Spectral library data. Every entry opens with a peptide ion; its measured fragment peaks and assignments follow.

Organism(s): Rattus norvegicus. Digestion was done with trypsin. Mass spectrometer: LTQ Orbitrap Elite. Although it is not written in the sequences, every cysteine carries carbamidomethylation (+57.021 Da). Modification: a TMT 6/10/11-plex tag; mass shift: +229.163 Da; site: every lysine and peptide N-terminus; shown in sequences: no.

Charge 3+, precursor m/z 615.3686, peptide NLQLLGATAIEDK
101.071;232(immonium Q)  102.147;124  110.071;268  120.081;999  136.076;258  147.077;114
175.119;420  201.123;257  212.103;290  230.170;656(whole tag)  248.180;128  343.254;403
344.214;127(b(1))  349.723;323  376.276;792(y(1))  406.267;115  423.236;248  429.090;166
456.339;529  489.360;136  491.303;346(y(2))  585.356;498(b(3))  593.333;103  602.339;116(y(3)-H2O)
610.413;507  620.347;450(y(3))  652.305;352  698.440;712(b(4))  729.494;175  733.433;303(y(4))
757.485;278  763.344;127  772.466;122  804.477;121(y(5))  811.533;206(b(5))  868.557;172(b(6))
872.536;130  883.853;113  940.407;183  1005.301;118
Confidence: 99%

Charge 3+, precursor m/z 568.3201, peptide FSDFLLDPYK
102.084;112  102.125;145  102.150;96  120.081;407(immonium F)  133.086;136  136.076;143(immonium Y)
175.119;205  229.119;164(int. LD)  230.170;582(whole tag)  233.129;151  288.205;136  318.699;306(y(3)²⁺)
376.276;945(y(1))  429.091;287  474.306;149  505.317;110  539.339;509(y(2))  579.298;999(b(3))
636.392;758(y(3))  641.466;113  665.355;122  726.366;666(b(4))  751.433;154  799.505;172
811.462;164  839.449;301(b(5))  840.465;166  1108.335;132  1562.801;106  1673.539;124
Confidence: 99%

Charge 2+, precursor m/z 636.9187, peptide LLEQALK
120.081;101  158.092;71  173.149;49  175.119;226  176.160;72  188.160;58
230.170;999(whole tag)  315.259;210(a(1))  330.233;50  343.254;448(b(1))  358.229;98  359.240;148
376.276;351(y(1))  377.238;48  456.339;218(b(2))  471.314;76  489.360;111(y(2))  558.346;59
560.397;140(y(3))  585.381;164(b(3))  605.351;52  667.316;74  671.430;68(y(4)-NH3)  688.456;107(y(4))
713.439;147(b(4))  719.395;53  784.478;154(b(5))  803.428;51  817.499;131(y(5))  897.562;102(b(6))
915.498;138  930.585;192(y(6))  986.534;51  1043.667;75  1114.536;51  1114.703;201
1115.703;270  1116.602;56  1117.709;270  1118.617;105
Confidence: 99%

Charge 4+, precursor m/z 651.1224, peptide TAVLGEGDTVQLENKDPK
101.071;90(immonium Q)  102.055;127(immonium E)  110.071;94  175.119;73  187.071;103(int. GE)  228.135;73(int. VQ)
230.170;634(whole tag)  256.092;114  301.243;71  329.239;128  331.218;78(b(1))  343.255;96
376.276;212(y(1))  402.255;205(b(2))  473.329;999(y(2))  501.323;586(b(3))  530.333;195(y(5)²⁺)  537.289;107
587.337;99(int. NKD)  594.853;329(y(6)²⁺)  614.408;428(b(4))  619.915;72  671.430;283(b(5))  706.912;172(y(8)-NH3²⁺)
715.424;356(y(8)²⁺)  716.378;115(int. ENKD)  764.957;97(y(9)²⁺)  800.471;239(b(6))  829.460;130  857.494;102(b(7))
859.473;79  940.499;73  957.520;125(y(13)-NH3²⁺)  972.519;173(b(8))  1055.558;173(b(9)-H2O)  1073.564;99(b(9))
1142.674;84  1143.672;108  1144.669;120  1145.677;146
Confidence: 99%

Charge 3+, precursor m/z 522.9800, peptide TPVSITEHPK
102.055;11(immonium E)  110.071;169(immonium H)  158.092;12  175.119;63  200.641;13  230.170;112(whole tag)
248.181;10  255.144;11  257.161;11  267.108;13  284.160;14(int. PVS)  303.223;12(a(1))
305.697;15(y(3)²⁺)  331.218;45(b(1))  376.275;68(y(1))  444.236;999  444.295;172  459.313;20
472.326;12  473.328;239(y(2))  490.808;21  499.346;13(a(3))  527.339;33(b(3))  572.361;13
596.360;15(b(4)-H2O)  610.390;15(y(3))  614.371;71(b(4))  699.459;11(a(5))  727.455;20(b(5))  758.426;23
810.495;16(b(6)-H2O)  828.504;20(b(6))  840.478;12(y(5))  887.493;18  888.492;21  888.577;16
890.506;35  891.585;19  929.551;11(a(7))  957.545;31(b(7))
Confidence: 99%